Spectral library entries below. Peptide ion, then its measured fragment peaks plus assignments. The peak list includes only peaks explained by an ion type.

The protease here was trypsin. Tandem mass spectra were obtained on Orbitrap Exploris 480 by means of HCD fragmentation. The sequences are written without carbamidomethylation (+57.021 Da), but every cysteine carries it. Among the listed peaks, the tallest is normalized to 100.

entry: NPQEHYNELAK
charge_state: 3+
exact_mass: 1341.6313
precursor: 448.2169
mz: [110.071,129.102,130.086,136.076,147.113,218.150,331.234,410.203,493.242,502.247,557.763,574.320,614.802,737.383]
i: [36,100,56,51,99,34,16,71,24,14,70,29,27,24]
ion: ["imm H","y1-H2O","y1-NH3","imm Y","y1","y2","y3","y10³⁺","y8-H2O²⁺","y8²⁺","y9-NH3²⁺","y5","y10²⁺","y6"]
How sure: secure

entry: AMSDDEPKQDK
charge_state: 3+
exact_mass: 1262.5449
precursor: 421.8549
mz: [104.053,129.102,130.086,147.113,175.090,318.094,430.209,487.725,531.241,615.346,859.416]
i: [34,89,19,47,93,31,24,20,100,68,22]
ion: ["imm M","y1-H2O","y1-NH3","y1","a2","int SDD","y7²⁺","y8²⁺","y9²⁺","y5","y7"]
How sure: secure

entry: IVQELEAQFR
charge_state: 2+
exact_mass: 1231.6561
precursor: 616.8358
mz: [101.071,120.081,175.119,185.165,213.160,450.245,501.754,521.283,650.325,763.410,892.452,1003.485,1020.510]
i: [38,24,23,87,34,18,74,44,56,59,74,22,100]
ion: ["imm Q","imm F","y1","a2","b2","y3","y8-H2O²⁺","y4","y5","y6","y7","y8-NH3","y8"]
How sure: secure

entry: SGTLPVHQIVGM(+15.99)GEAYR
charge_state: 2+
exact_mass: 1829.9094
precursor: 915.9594
mz: [110.071,175.119,228.098,246.108,341.182,359.192,409.220,575.330,606.810,638.808,664.380,692.373,704.870,735.341,736.869,793.411,799.340,820.431,834.412,883.962,898.405,906.955,933.517,947.496,1011.493,1032.587,1075.553,1139.551,1212.613,1276.610,1408.735,1472.732]
i: [7,10,9,21,10,5,6,5,8,19,5,10,23,8,49,7,13,11,8,100,13,13,8,9,14,8,12,19,11,16,17,19]
ion: ["imm H","y1","b3-H2O","b3","b4-H2O","b4","y3","int PVHQI","y11-CH4SO²⁺","y11²⁺","a7","b7","y13-CH4SO²⁺","y7-CH4SO","y13²⁺","y14²⁺","y7","b8","y8-CH4SO","precursor-CH4SO²⁺","y8","precursor-H2O²⁺","b9","y9-CH4SO","y9","b10","y10-CH4SO","y10","y11-CH4SO","y11","y13-CH4SO","y13"]
How sure: secure

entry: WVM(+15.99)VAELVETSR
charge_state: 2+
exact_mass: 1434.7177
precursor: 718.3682
mz: [159.092,175.119,258.160,286.155,433.190,591.310,704.395,709.853,833.438,904.474,1003.542,1086.579,1150.578]
i: [64,47,75,28,44,24,33,32,52,100,69,61,59]
ion: ["imm W","y1","a2","b2","b3","y5","y6","precursor-NH3²⁺","y7","y8","y9","y10-CH4SO","y10"]
How sure: secure